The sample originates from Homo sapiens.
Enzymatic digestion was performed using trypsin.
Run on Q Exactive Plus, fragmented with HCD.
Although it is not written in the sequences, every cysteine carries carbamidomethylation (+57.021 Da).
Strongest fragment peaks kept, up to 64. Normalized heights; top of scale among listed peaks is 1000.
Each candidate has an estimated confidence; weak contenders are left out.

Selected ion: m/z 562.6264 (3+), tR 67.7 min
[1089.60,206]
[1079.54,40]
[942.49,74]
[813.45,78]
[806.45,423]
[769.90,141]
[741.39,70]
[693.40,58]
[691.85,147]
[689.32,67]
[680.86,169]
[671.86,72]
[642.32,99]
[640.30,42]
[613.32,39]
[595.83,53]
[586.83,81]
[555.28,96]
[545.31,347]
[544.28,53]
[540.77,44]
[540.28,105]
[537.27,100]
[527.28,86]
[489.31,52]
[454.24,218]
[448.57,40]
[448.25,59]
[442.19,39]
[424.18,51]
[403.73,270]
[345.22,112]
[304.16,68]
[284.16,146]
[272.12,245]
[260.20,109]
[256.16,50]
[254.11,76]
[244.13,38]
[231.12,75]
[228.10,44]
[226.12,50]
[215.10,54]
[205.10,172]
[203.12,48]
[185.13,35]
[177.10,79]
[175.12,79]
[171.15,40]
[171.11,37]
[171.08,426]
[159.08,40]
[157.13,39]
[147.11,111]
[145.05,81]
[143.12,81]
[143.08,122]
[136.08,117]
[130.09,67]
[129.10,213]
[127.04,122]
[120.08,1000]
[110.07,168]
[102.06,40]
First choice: FGVVGFHESLSHELK
Assignment confidence: firm
Mods: none; Molecular formula: C78H116N20O22; Cleavages seen: 10 of 14; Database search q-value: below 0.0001; Protein's organism: Homo sapiens; Neutral mass: 1684.857 Da; Residues whose order the peaks leave open: G5-F6, S9-L10, S11-E13
Fragment assignments:
ion	m/z
Imm-F	120.08
y1-H2O	129.10
b2	205.10
Imm-H	110.07
y12²⁺	691.85
y14²⁺	769.90
y1	147.11
y2	260.20
y9²⁺	540.28
b10²⁺	537.27
y11²⁺	642.32
a2	177.10
y7	813.45
y8	942.49
y13²⁺	741.39
b3	304.16
y1-NH3	130.09
GVV internal	256.16
b12-H2O²⁺	640.30
Imm-E	102.06
y9	1079.54
y5	613.32